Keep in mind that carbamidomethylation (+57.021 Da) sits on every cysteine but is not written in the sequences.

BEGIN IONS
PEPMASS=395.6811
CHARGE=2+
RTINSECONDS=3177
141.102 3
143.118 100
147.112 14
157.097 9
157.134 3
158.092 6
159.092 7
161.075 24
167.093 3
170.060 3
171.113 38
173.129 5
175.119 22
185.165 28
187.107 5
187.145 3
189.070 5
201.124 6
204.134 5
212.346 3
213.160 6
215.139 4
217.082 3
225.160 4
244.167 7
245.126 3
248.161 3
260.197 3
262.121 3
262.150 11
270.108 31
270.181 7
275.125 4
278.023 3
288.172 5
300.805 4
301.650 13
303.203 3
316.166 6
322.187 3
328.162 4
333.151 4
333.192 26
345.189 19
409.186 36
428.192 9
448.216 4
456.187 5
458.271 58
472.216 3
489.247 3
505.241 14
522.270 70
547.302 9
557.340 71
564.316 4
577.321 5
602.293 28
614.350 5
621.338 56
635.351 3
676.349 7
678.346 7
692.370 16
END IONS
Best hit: GMPGDWK
Match probability: 98%
Modifications: none | Calculated mass: 789.3480 Da | Backbone bonds with an ion: 5 of 6 | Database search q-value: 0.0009 | Observed mass: 789.348 Da
Annotated peaks: 147.112 (y1); 159.092 (imm(W)); 161.075 (a2); 189.070 (b2); 301.650 (y5++); 316.166 (y2-NH3); 333.192 (y2); 448.216 (y3); 505.241 (y4); 602.293 (y5)

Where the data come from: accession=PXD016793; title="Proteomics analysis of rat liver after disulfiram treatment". The sample was obtained from Rattus norvegicus. enzyme=trypsin. Precursors were fragmented using HCD; instrument: Q Exactive.